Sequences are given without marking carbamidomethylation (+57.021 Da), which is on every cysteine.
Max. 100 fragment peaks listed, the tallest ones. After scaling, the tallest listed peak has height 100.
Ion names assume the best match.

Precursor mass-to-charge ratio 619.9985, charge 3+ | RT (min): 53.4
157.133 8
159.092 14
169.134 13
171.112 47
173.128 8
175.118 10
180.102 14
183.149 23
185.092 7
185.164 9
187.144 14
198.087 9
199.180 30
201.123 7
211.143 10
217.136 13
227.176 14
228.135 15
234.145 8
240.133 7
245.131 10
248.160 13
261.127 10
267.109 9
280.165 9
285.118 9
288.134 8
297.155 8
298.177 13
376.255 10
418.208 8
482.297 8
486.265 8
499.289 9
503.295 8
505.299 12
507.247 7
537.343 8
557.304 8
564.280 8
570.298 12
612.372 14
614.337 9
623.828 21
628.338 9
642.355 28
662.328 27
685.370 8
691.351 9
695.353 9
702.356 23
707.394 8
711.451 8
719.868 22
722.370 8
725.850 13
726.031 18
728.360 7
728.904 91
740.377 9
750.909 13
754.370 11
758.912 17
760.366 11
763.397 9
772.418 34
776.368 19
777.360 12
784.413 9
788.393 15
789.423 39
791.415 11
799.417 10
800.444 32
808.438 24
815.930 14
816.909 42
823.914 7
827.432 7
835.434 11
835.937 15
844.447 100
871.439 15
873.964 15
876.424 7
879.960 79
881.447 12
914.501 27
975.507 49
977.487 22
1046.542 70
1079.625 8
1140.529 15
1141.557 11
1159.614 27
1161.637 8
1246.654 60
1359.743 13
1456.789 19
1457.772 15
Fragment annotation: y2 +TK (248.160), y3 +K (376.255), y4 +E (505.299), y5 +H (642.355), y6 +F (789.423), y7 +W (975.507), y8 +A (1046.542), y9 +I (1159.614), y10 +S (1246.654), y10²⁺ (623.828), y11 +I (1359.743), y12 +P (1456.789), y12²⁺ (728.904), y13²⁺ +S (772.418), y14²⁺ +S (815.930), y15²⁺ +G (844.447), y16²⁺ +A (879.960), b2 +VA (171.112), b3 +G (228.135), y15-H2O²⁺ (835.434), y15-NH3²⁺ (835.937), y16-NH3²⁺ (871.439), b4-H2O (297.155), int. IS-CO (173.128), int. PI-CO (183.149), int. SP (185.092), int. IS (201.123), int. PI (211.143), int. HE (267.109), int. SPI-H2O (280.165), int. SPI (298.177), int. PISIA (482.297), W immonium (159.092)
Leading candidate: VAGSSPISIAWFHEKTK
Reliability: near certain
Elemental formula: C86H132N22O24
Calculated mass: 1856.9785 Da
Precursor mass error: -2.6 ppm
Backbone bonds with an ion: 15 of 16
Precursor neutral mass: 1856.974 Da

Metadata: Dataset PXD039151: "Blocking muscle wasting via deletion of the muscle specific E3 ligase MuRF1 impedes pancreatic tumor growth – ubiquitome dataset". Species sampled: Mus musculus. Experimental condition: material: tibialis anterior muscle (pooled); extract: diGly (K-ε-GG) ubiquitin remnant peptide enrichment. The enzyme used for digestion was trypsin. For these measurements the instrument was Orbitrap Fusion Lumos and fragmentation was done by HCD.